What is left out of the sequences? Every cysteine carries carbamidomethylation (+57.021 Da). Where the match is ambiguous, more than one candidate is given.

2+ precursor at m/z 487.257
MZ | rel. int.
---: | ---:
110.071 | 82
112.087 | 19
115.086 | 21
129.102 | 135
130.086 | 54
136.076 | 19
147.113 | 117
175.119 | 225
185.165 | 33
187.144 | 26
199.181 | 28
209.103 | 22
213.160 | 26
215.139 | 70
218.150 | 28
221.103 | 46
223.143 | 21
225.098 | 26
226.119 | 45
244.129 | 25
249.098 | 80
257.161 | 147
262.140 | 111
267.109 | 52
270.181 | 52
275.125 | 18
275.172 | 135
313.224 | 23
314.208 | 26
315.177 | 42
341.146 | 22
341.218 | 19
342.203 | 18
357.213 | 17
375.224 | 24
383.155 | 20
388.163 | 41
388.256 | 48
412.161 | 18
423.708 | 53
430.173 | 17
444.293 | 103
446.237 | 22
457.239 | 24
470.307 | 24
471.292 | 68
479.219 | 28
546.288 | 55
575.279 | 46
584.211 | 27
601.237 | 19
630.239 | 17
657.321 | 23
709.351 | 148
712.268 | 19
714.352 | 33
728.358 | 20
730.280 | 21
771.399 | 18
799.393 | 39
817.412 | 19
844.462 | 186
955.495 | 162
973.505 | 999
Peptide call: ELREEAAR [99%]
Chemical formula: C39H68N14O15; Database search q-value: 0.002; Precursor neutral mass: 972.499 Da; Stretches of unproven order: L2-R3
Marked peaks:
- 112.087: imm R-NH3
- 175.119: y1+
- 215.139: a2+
- 446.237: y4+
- 575.279: y5+
- 657.321: b5+
- 714.352: y6-NH3+
- 728.358: b6+
- 771.399: a7+
- 799.393: b7+
- 844.462: y7+
- 973.505: precursor+
Further peaks fit a co-eluting peptide: EHYGDQVK (2+, m/z 488.23): y1+ 147.113, b2+ 267.109, b3+ 430.173, y5+ 546.288, y6+ 709.351, b6+ 730.280

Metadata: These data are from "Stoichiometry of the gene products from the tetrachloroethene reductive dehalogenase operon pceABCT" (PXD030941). Protease: trypsin. The mass spectrometer used for acquisition was Orbitrap Exploris 480.